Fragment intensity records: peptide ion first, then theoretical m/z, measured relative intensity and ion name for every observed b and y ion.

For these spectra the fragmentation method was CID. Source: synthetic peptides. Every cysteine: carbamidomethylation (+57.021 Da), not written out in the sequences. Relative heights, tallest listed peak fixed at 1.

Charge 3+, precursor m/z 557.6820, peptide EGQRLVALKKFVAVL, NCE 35
```
187.071 (0.01) = b2+
231.170 (0.05) = y2+
236.119 (0.01) = b4++
292.661 (0.01) = b5++
302.207 (0.01) = y3+
315.130 (0.01) = b3+
342.195 (0.03) = b6++
377.714 (0.02) = b7++
401.276 (0.01) = y4+
402.771 (0.02) = y7++
434.256 (0.01) = b8++
459.313 (0.03) = y8++
471.231 (0.04) = b4+
494.831 (0.03) = y9++
544.366 (0.02) = y10++
548.344 (0.09) = y5+
562.351 (0.01) = b10++
584.315 (0.03) = b5+
600.908 (0.01) = y11++
635.885 (0.03) = b11++
676.439 (0.12) = y6+
678.958 (0.02) = y12++
683.383 (0.07) = b6+
685.419 (0.21) = b12++
720.938 (0.51) = b13++
742.987 (0.01) = y13++
754.421 (0.08) = b7+
770.472 (1.00) = b14++
771.498 (0.15) = y14++
804.534 (0.04) = y7+
867.505 (0.08) = b8+
917.618 (0.01) = y8+
988.655 (0.02) = y9+
995.600 (0.02) = b9+
```

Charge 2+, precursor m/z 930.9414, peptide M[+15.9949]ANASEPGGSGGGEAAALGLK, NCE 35
```
317.218 (0.02) = y3+
333.123 (0.01) = b3+
404.160 (0.04) = b4+
430.302 (0.02) = y4+
472.264 (0.01) = y11++
491.192 (0.01) = b5+
501.340 (0.03) = y5+
544.291 (0.01) = y13++
572.377 (0.02) = y6+
620.234 (0.11) = b6+
621.328 (0.04) = y15++
643.414 (0.02) = y7+
685.849 (0.01) = y16++
717.287 (0.01) = b7+
729.365 (0.01) = y17++
764.884 (0.01) = y18++
772.456 (0.01) = y8+
774.309 (0.01) = b8+
821.905 (0.03) = y19++
829.478 (0.01) = y9+
831.330 (0.01) = b9+
857.424 (0.01) = y20++
886.499 (0.02) = y10+
918.362 (0.02) = b10+
943.521 (0.06) = y11+
975.384 (0.01) = b11+
1030.553 (0.03) = y12+
1032.405 (0.01) = b12+
1087.574 (0.03) = y13+
1089.427 (0.01) = b13+
1144.596 (0.02) = y14+
1218.469 (0.01) = b14+
1241.648 (1.00) = y15+
1289.506 (0.01) = b15+
1360.543 (0.02) = b16+
1370.691 (0.08) = y16+
1431.580 (0.02) = b17+
1457.723 (0.08) = y17+
1528.760 (0.03) = y18+
1544.665 (0.03) = b18+
1601.686 (0.01) = b19+
1642.803 (0.01) = y19+
1714.770 (0.01) = b20+
```

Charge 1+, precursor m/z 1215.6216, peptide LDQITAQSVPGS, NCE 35
```
357.177 (0.01) = b3+
359.193 (0.01) = y4+
446.225 (0.01) = y5+
470.261 (0.01) = b4+
571.309 (0.01) = b5+
574.283 (0.01) = y6+
642.346 (0.02) = b6+
645.320 (0.01) = y7+
746.368 (0.01) = y8+
770.404 (0.06) = b7+
857.436 (0.04) = b8+
859.452 (0.01) = y9+
956.505 (1.00) = b9+
987.511 (0.01) = y10+
1053.557 (0.01) = b10+
1102.537 (0.01) = y11+
1110.579 (0.02) = b11+
```

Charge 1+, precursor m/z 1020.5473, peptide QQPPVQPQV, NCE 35
```
343.198 (0.02) = y3+
354.177 (0.01) = b3+
451.230 (0.01) = b4+
471.256 (0.02) = y4+
550.298 (0.01) = b5+
570.325 (0.01) = y5+
667.377 (0.01) = y6+
678.357 (0.19) = b6+
764.430 (1.00) = y7+
775.410 (0.01) = b7+
892.489 (0.01) = y8+
903.468 (0.02) = b8+
```

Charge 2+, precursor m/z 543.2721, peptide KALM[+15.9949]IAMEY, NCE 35
```
182.081 (0.33) = y1+
200.139 (0.01) = b2+
287.175 (0.01) = b5++
311.124 (0.15) = y2+
313.223 (0.05) = b3+
322.694 (0.01) = b6++
388.214 (0.02) = b7++
442.164 (0.17) = y3+
452.735 (0.28) = b8++
460.259 (0.10) = b4+
513.201 (0.15) = y4+
573.343 (0.22) = b5+
626.285 (0.09) = y5+
644.380 (0.26) = b6+
773.321 (0.06) = y6+
775.420 (0.57) = b7+
886.405 (0.02) = y7+
904.463 (1.00) = b8+
957.442 (0.01) = y8+
```

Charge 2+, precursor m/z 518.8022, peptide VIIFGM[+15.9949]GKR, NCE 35
```
175.119 (0.04) = y1+
213.160 (0.28) = b2+
254.139 (0.01) = y4++
282.650 (0.02) = y5++
303.214 (0.01) = y2+
326.244 (0.12) = b3+
356.184 (0.07) = y6++
360.235 (0.05) = y3+
412.726 (1.00) = y7++
431.746 (0.01) = b8++
469.268 (0.17) = y8++
473.312 (0.05) = b4+
507.271 (0.03) = y4+
530.334 (0.01) = b5+
564.292 (0.30) = y5+
677.369 (0.02) = b6+
711.361 (0.51) = y6+
734.391 (0.01) = b7+
824.445 (0.51) = y7+
862.486 (0.03) = b8+
937.529 (0.01) = y8+
```

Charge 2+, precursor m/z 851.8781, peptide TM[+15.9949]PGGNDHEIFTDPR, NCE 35
```
249.090 (0.01) = b2+
272.172 (0.58) = y2+
346.143 (0.01) = b3+
387.199 (0.01) = y3+
403.165 (0.01) = b4+
439.224 (0.01) = y7++
460.186 (0.01) = b5+
478.182 (0.01) = b9++
488.246 (0.02) = y4+
534.724 (0.01) = b10++
574.229 (0.02) = b6+
608.259 (0.01) = b11++
622.289 (0.01) = y10++
635.315 (0.06) = y5+
650.799 (0.01) = y11++
679.310 (0.02) = y12++
689.256 (0.03) = b7+
716.296 (0.01) = b13++
727.837 (0.75) = y13++
748.399 (0.03) = y6+
764.822 (0.01) = b14++
801.354 (0.01) = y14++
826.315 (0.02) = b8+
877.441 (0.03) = y7+
955.357 (0.02) = b9+
1014.500 (0.04) = y8+
1068.442 (0.06) = b10+
1129.527 (0.01) = y9+
1215.510 (0.02) = b11+
1243.570 (0.01) = y10+
1300.592 (0.01) = y11+
1316.558 (0.02) = b12+
1357.613 (0.01) = y12+
1431.584 (1.00) = b13+
1454.666 (0.07) = y13+
1528.637 (0.01) = b14+
```

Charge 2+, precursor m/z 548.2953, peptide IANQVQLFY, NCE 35
```
182.081 (0.62) = y1+
185.128 (0.07) = b2+
299.171 (0.02) = b3+
329.150 (0.27) = y2+
427.230 (0.13) = b4+
442.234 (0.42) = y3+
526.298 (1.00) = b5+
570.292 (0.29) = y4+
654.357 (0.48) = b6+
669.361 (0.13) = y5+
767.441 (0.33) = b7+
797.419 (0.01) = y6+
911.462 (0.20) = y7+
914.509 (0.85) = b8+
982.499 (0.05) = y8+
```

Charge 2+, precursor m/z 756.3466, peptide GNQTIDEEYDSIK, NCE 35
```
260.197 (0.01) = y2+
300.130 (0.03) = b3+
347.229 (0.05) = y3+
401.178 (0.07) = b4+
442.206 (0.01) = y7++
462.256 (0.14) = y4+
499.719 (0.01) = y8++
514.262 (0.15) = b5+
556.261 (0.01) = y9++
625.319 (0.13) = y5+
629.289 (0.05) = b6+
670.814 (0.21) = y11++
727.836 (0.02) = y12++
754.362 (0.01) = y6+
883.404 (0.16) = y7+
887.374 (0.04) = b8+
998.431 (1.00) = y8+
1050.438 (0.04) = b9+
1111.515 (0.26) = y9+
1165.464 (0.06) = b10+
1212.563 (0.25) = y10+
1252.496 (0.02) = b11+
1340.622 (0.01) = y11+
1365.580 (0.05) = b12+
```

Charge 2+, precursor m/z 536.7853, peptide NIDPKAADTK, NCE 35
```
228.134 (0.17) = b2+
248.160 (0.54) = y2+
253.134 (0.01) = y5++
317.182 (0.01) = y6++
320.177 (0.01) = b6++
343.161 (0.15) = b3+
363.187 (0.01) = y3+
365.708 (0.14) = y7++
413.209 (0.01) = b8++
423.222 (0.09) = y8++
434.225 (0.01) = y4+
440.214 (0.01) = b4+
463.733 (0.01) = b9++
479.764 (0.04) = y9++
505.262 (0.05) = y5+
568.309 (0.01) = b5+
633.357 (0.01) = y6+
639.346 (0.01) = b6+
710.383 (0.02) = b7+
730.409 (0.61) = y7+
825.410 (1.00) = b8+
845.436 (0.32) = y8+
926.458 (0.03) = b9+
958.520 (0.01) = y9+
```

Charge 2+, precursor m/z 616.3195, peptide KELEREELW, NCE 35
```
205.097 (0.18) = y1+
258.145 (0.05) = b2+
318.181 (0.12) = y2+
371.229 (0.05) = b3+
393.211 (0.04) = b6++
431.209 (0.03) = y6++
447.224 (0.02) = y3+
457.733 (0.15) = b7++
487.751 (0.04) = y7++
500.271 (0.48) = b4+
514.275 (1.00) = b8++
552.272 (0.03) = y8++
576.266 (0.04) = y4+
656.373 (0.06) = b5+
732.367 (0.14) = y5+
785.415 (0.10) = b6+
861.410 (0.13) = y6+
914.458 (0.25) = b7+
974.494 (0.42) = y7+
1027.542 (0.29) = b8+
1103.537 (0.45) = y8+
```

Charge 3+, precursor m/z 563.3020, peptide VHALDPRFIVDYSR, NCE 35
```
175.119 (0.01) = y1+
211.132 (0.01) = b4++
213.111 (0.01) = y3++
237.135 (0.01) = b2+
262.151 (0.01) = y2+
308.172 (0.01) = b3+
317.171 (0.01) = b6++
320.158 (0.01) = y5++
376.701 (0.01) = y6++
395.222 (0.01) = b7++
421.256 (0.01) = b4+
425.214 (0.01) = y3+
450.235 (0.01) = y7++
468.756 (0.01) = b8++
525.298 (0.01) = b9++
528.285 (0.01) = y8++
536.283 (0.34) = b5+
540.241 (0.01) = y4+
574.832 (0.01) = b10++
576.812 (1.00) = y9++
632.346 (0.01) = b11++
633.336 (0.01) = b6+
634.325 (0.01) = y10++
639.310 (0.01) = y5+
690.867 (0.01) = y11++
713.878 (0.01) = b12++
726.386 (0.05) = y12++
752.394 (0.01) = y6+
757.394 (0.01) = b13++
789.437 (0.01) = b7+
794.915 (0.01) = y13++
899.462 (0.01) = y7+
936.505 (0.01) = b8+
1263.684 (0.01) = b11+
```

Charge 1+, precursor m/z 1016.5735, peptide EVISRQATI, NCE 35
```
304.187 (0.01) = y3+
342.202 (0.02) = b3+
429.234 (0.02) = b4+
432.245 (0.03) = y4+
585.336 (0.63) = b5+
588.346 (0.06) = y5+
675.378 (0.11) = y6+
713.394 (0.18) = b6+
784.431 (0.15) = b7+
788.462 (0.08) = y7+
885.479 (0.77) = b8+
887.531 (1.00) = y8+
```

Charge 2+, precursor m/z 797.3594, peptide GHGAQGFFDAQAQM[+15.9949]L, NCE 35
```
252.109 (0.01) = b3+
279.137 (0.30) = y2+
323.146 (0.04) = b4+
328.151 (0.01) = b7++
407.196 (0.18) = y3+
451.205 (0.12) = b5+
459.199 (0.01) = b9++
478.233 (0.32) = y4+
494.717 (0.01) = b10++
508.226 (0.07) = b6+
558.747 (0.02) = b11++
594.265 (0.05) = b12++
606.292 (0.23) = y5+
655.295 (0.48) = b7+
658.294 (0.19) = b13++
677.329 (0.36) = y6+
731.812 (0.95) = b14++
768.849 (0.03) = y14++
802.363 (0.09) = b8+
917.390 (0.52) = b9+
939.424 (0.36) = y8+
988.427 (0.53) = b10+
1086.492 (0.05) = y9+
1116.486 (1.00) = b11+
1143.514 (0.19) = y10+
1187.523 (0.68) = b12+
1271.573 (0.05) = y11+
1315.581 (0.73) = b13+
1342.610 (0.01) = y12+
1399.631 (0.05) = y13+
```